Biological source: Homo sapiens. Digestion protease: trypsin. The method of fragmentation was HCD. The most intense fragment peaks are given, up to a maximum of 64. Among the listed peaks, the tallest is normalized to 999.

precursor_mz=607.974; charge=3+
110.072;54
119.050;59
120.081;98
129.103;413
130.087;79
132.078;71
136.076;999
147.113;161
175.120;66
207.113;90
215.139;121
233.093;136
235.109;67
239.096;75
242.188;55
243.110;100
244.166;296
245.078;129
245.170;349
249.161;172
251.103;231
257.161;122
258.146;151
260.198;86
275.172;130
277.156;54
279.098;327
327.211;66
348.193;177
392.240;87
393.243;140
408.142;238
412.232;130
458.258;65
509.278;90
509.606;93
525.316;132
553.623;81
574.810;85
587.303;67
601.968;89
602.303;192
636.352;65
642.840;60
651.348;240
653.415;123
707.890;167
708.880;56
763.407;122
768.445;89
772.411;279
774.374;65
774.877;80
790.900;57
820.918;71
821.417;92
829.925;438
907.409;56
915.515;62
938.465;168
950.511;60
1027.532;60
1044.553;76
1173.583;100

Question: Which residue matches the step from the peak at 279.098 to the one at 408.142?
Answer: Gap 129.044: glutamate (E), residue mass 129.043.

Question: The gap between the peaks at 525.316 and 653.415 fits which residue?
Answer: The distance between the peaks is 128.099, which fits the residue mass of lysine (K), 128.095.

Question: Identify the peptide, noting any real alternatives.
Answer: YDEIKEEFDKLHQK
How sure: near certain

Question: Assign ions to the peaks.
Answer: 110.072 is H immonium, 120.081 is F immonium, 129.103 is y1-H2O, 130.087 is y1-NH3, 136.076 is Y immonium, 147.113 is y1, 242.188 is internal IK, 245.078 is internal DE, 251.103 is a2, 257.161 is y2-H2O, 258.146 is y2-NH3, 275.172 is y2, 279.098 is b2, 327.211 is y5²⁺, 408.142 is b3, 412.232 is y3, 458.258 is y7²⁺, 525.316 is y4, 553.623 is y13³⁺, 587.303 is y9²⁺, 601.968 is prec-H2O³⁺, 602.303 is prec-NH3³⁺, 642.840 is y10-NH3²⁺, 651.348 is y10²⁺, 653.415 is y5, 707.890 is y11²⁺, 763.407 is y12-H2O²⁺, 768.445 is y6, 772.411 is y12²⁺, 774.374 is b12²⁺, 774.877 is b12²⁺+i, 820.918 is y13-H2O²⁺, 821.417 is y13-NH3²⁺, 829.925 is y13²⁺, 907.409 is b7, 915.515 is y7, 1027.532 is y8-NH3, 1044.553 is y8, 1173.583 is y9